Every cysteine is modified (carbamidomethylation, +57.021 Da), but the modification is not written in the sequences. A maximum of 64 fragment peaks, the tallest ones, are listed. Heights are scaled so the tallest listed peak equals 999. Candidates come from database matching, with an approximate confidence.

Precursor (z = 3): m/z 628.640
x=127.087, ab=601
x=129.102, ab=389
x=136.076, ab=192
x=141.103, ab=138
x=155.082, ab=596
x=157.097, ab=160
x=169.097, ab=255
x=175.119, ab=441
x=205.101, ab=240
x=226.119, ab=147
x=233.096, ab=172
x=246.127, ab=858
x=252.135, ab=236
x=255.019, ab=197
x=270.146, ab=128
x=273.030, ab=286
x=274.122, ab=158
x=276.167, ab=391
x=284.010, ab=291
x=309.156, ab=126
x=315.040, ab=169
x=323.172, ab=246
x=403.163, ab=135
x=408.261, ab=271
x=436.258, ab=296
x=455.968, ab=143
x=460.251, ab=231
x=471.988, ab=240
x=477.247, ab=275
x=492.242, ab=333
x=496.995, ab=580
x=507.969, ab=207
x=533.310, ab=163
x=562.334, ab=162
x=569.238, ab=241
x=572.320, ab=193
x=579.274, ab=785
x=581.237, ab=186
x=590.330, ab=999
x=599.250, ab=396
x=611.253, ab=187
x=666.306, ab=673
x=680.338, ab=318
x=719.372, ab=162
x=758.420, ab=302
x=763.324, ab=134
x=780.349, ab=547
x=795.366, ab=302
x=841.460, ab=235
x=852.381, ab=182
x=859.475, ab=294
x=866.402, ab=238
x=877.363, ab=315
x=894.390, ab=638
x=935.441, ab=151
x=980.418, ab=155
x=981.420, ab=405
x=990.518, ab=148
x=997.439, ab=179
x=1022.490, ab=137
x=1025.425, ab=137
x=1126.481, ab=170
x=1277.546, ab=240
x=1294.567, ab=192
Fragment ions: 175.119 y1 | 276.167 y2 | 492.242 y4 | 579.274 y5 | 666.306 y6 | 780.349 y7 | 894.390 y8 | 1025.425 y9 | 1126.481 y10 | 1294.567 y12 | 155.082 b2 | 252.135 b3 | 309.156 b4 | 477.247 b6 | 590.330 b7 | 758.420 b9 | 859.475 b10 | 990.518 b11 | 763.324 y7-NH3 | 877.363 y8-NH3 | 1277.546 y12-NH3 | 572.320 b7-H2O | 841.460 b10-H2O | 127.087 a2 | 562.334 a7 | 141.103 int PA-CO | 169.097 int PA | 205.101 int TM-CO | 226.119 int GPA | 233.096 int TM | 270.146 int PAT | 323.172 int PGPA | 436.258 int PGPAL | 533.310 int PPGPAL
Call: GPPGPALPATMNNSSSETR
Match probability: 90%
Theoretical neutral mass: 1882.8843 Da; Observed mass: 1882.898 Da; Order not fixed by the main ion series: G1-P2, P5-A6, P8-A9, S16-E17

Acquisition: The sample is from Homo sapiens. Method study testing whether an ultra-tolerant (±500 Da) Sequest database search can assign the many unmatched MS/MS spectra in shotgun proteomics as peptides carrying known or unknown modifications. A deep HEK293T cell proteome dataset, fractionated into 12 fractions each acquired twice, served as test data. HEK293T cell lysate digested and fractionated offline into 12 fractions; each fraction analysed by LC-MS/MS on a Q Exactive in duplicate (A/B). Sample details: strain: HEK293T; material: cells; method: Q Exactive, data-dependent MS/MS. Proteins were digested with trypsin. The technique used to fragment the peptides was HCD.